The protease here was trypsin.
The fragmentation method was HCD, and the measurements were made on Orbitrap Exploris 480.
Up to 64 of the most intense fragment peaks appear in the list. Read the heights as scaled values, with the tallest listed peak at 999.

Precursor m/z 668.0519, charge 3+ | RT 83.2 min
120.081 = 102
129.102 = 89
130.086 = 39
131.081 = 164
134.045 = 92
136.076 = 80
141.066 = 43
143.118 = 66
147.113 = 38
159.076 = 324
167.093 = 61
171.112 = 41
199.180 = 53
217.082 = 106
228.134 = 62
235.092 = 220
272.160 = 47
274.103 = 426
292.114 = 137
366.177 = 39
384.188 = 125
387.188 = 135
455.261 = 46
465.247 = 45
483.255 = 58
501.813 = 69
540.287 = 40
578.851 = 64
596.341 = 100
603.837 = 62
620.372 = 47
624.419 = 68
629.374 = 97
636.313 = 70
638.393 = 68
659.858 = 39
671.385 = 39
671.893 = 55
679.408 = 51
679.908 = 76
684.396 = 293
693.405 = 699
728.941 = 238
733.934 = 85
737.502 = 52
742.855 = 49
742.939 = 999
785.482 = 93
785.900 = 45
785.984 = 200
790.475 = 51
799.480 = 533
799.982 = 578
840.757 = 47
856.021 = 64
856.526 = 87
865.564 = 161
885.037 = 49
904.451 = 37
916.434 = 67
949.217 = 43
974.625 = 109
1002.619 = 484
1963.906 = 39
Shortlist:
  LLRGLAIQHPGTQVLIGTD | 99%
Modifications: none | Calculated mass: 2001.1371 Da | Share of listed intensity explained: 78% | Bonds covered: 12 of 18 | Measured neutral mass: 2001.134 Da | Order taken from the database: L1-A6, P10-G11
Matched peaks: 131.081 internal GT-CO, 134.045 y1, 141.066 internal GT-H2O, 143.118 internal GL-CO, 159.076 internal GT, 171.112 internal GL, 199.180 a2, 217.082 y2-H2O, 228.134 internal QV, 235.092 y2, 272.160 internal IGT, 274.103 y3-H2O, 292.114 y3, 384.188 internal PGTQ, 387.188 y4-H2O, 483.255 internal PGTQV, 501.813 b9(2+), 578.851 b11(2+), 596.341 internal PGTQVL, 620.372 b12-H2O(2+), 624.419 b6, 629.374 b12(2+), 684.396 b13-H2O(2+), 693.405 b13(2+), 733.934 b14-H2O(2+), 737.502 b7, 742.939 b14(2+), 790.475 b15-H2O(2+), 799.480 b15(2+), 799.982 b15(2+) isotope, 856.021 b16(2+), 856.526 b16(2+) isotope, 865.564 b8, 974.625 a9, 1002.619 b9